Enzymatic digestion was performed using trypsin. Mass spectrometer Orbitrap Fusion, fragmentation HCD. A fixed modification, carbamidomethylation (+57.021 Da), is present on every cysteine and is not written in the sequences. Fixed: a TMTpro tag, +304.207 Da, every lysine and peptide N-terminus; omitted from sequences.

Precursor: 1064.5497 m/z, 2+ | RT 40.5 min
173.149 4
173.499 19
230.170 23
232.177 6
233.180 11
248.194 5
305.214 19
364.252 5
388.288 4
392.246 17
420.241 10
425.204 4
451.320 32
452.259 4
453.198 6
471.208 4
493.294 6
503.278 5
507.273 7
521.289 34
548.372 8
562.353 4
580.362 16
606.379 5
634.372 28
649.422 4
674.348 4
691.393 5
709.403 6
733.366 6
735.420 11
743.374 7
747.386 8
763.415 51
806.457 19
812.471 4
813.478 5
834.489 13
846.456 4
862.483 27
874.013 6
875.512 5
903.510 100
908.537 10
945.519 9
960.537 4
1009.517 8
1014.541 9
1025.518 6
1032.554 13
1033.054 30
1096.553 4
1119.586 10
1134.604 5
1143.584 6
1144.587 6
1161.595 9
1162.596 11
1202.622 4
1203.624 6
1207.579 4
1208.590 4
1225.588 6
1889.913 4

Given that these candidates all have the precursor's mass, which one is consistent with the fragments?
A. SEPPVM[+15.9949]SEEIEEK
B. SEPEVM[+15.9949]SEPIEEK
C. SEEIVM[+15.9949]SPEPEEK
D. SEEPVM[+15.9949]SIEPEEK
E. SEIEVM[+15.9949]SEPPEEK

It's E: SEIEVM[+15.9949]SEPPEEK. b and y ions matched to peaks: 5 for A, 7 for B, 12 for C, 8 for D and 15 for E.

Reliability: very strong
Annotation: 451.32 [y(1)], 580.36 [y(2)], 709.40 [y(3)], 806.46 [y(4)], 903.51 [y(5)], 1032.55 [y(6)], 1119.59 [y(7)], 392.25 [b(1)], 521.29 [b(2)], 634.37 [b(3)], 763.42 [b(4)], 862.48 [b(5)], 1009.52 [b(6)], 1096.55 [b(7)], 1225.59 [b(8)], 562.35 [y(2)-H2O], 691.39 [y(3)-H2O], 1014.54 [y(6)-H2O], 1202.62 [y(8)-CH4SO], 674.35 [y(9)-H2O^2], 503.28 [b(2)-H2O], 945.52 [b(6)-CH4SO], 1161.60 [b(8)-CH4SO], 1207.58 [b(8)-H2O], 364.25 [a(1)], 493.29 [a(2)], 606.38 [a(3)], 735.42 [a(4)], 834.49 [a(5)], 453.20 [EPPE internal], 305.21 [tag ion], 1162.60 [b(8)-CH4SO 13C], 1208.59 [b(8)-H2O 13C]